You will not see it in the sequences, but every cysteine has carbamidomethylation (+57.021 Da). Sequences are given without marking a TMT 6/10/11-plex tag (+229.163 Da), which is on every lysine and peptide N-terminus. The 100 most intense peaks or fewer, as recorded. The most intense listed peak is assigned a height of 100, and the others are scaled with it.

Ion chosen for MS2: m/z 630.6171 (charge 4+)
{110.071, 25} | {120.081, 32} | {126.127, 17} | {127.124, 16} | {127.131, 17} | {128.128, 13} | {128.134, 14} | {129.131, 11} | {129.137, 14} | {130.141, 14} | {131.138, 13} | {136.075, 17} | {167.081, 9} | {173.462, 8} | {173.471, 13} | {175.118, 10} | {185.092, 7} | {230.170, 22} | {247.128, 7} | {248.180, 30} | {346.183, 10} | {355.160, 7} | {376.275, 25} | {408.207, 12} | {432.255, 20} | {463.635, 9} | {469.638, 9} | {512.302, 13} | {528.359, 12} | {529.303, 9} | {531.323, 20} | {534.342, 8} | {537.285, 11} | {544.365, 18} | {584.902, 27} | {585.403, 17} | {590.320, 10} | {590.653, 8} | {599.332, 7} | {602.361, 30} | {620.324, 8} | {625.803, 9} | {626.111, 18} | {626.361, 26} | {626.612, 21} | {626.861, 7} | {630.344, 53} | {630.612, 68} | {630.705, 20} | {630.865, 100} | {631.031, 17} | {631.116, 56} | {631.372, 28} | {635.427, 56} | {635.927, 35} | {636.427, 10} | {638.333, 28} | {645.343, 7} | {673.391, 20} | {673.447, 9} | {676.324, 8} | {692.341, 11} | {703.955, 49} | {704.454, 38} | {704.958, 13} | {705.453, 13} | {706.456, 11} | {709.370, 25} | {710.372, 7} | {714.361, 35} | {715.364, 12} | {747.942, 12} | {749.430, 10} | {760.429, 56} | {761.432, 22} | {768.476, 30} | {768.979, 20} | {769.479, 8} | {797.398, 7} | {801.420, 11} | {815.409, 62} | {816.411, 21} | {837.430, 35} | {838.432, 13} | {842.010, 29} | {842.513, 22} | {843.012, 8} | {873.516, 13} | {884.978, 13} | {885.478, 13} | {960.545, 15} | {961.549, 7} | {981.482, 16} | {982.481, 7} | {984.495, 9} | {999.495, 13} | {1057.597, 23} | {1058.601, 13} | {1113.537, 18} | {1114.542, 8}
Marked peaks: y1 376.275, y4 673.447, y7^2 528.359, y8^2 584.902, y9^2 635.427, y10^2 703.955, y10^3 469.638, y11^2 768.476, y12^2 842.010, b3 537.285, b4 638.333, b5 709.370, b6 837.430, b7 984.495, b8 1113.537, b9^2 625.803, b10^2 676.324, b4-H2O 620.324, parent-H2O^4 626.111, parent-NH3^4 626.361, parent^4 630.612, immonium H 110.071, immonium F 120.081, immonium Y 136.075, cleaved tag 230.170, tag reporter 126.127, tag reporter 127.124, tag reporter 127.131, tag reporter 128.128, tag reporter 128.134, tag reporter 129.131, tag reporter 129.137, tag reporter 130.141, tag reporter 131.138, y8^2 13C 585.403, parent-NH3^4 13C 626.612, parent-NH3^4 13C2 626.861, parent^4 13C 630.865, parent^4 13C2 631.116, parent^4 13C3 631.372, y9^2 13C 635.927, y9^2 13C2 636.427, y10^2 13C 704.454, y10^2 13C2 704.958, y10^2 13C3 705.453, b5 13C 710.372, y11^2 13C 768.979, y11^2 13C2 769.479, b6 13C 838.432, y12^2 13C 842.513, y12^2 13C2 843.012, b8 13C 1114.542
Peptide call: GSYTAQFEHTILIRPTVK - 90%
Calculated mass: 2518.4313 Da
From protein: Methionine aminopeptidase 2 (CTHT_0063100, G0SEA9)
Position in protein: 418-435
Protein's organism: Chaetomium thermophilum
Measured neutral mass: 2518.439 Da

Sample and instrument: The origin of the sample is Thermochaetoides thermophila. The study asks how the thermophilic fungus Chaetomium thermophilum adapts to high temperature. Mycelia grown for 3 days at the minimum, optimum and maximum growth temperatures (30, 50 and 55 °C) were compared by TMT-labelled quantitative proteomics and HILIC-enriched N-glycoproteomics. Recorded for this sample: strain: CGMCC 3.17990; material: mycelium; medium: CCM medium; time: 3 days growth; temperature: 30, 50 and 55 °C mixed in one TMT set; fraction: 8. Digestion of the proteins employed trypsin. Spectra were recorded on Q Exactive Plus using HCD fragmentation.